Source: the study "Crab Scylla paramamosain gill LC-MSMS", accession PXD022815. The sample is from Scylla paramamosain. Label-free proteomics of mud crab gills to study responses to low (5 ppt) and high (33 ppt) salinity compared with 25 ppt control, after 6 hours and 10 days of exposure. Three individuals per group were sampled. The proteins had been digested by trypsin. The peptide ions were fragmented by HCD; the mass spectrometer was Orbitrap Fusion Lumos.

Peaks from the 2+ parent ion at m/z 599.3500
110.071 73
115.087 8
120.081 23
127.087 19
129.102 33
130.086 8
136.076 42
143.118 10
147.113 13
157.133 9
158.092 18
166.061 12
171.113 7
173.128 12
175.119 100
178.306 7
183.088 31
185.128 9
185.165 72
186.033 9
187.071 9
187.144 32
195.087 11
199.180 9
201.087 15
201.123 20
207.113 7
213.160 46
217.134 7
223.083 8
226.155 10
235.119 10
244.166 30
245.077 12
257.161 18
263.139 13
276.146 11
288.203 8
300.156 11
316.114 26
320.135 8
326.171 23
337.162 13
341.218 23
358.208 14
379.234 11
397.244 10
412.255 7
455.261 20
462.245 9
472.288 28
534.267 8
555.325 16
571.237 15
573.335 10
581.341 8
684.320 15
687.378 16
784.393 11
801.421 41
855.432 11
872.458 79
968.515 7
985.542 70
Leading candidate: VIIANNTPSLR - 0.99
Chemical formula: C52H92N16O16
Explained intensity: 48%
Backbone bonds with an ion: 8 of 10
Protein: Large ribosomal subunit protein eL30 (O3P69_004423, A0AAW0UBX9)
Species: Scylla paramamosain
Precursor neutral mass: 1196.685 Da
Specificity: one end was not made by the enzyme
Order not fixed by the main ion series: V1-I2, P8-S9
Labelled peaks: 175.119 y1; 288.203 y2; 472.288 y4; 573.335 y5; 687.378 y6; 801.421 y7; 872.458 y8; 985.542 y9; 213.160 b2; 158.092 y1-NH3; 358.208 y3-NH3; 455.261 y4-NH3; 555.325 y5-H2O; 784.393 y7-NH3; 855.432 y8-NH3; 968.515 y9-NH3; 185.165 a2; 157.133 int. IA-CO; 173.128 int. SL-CO; 185.128 int. IA; 201.123 int. SL; 412.255 int. IIAN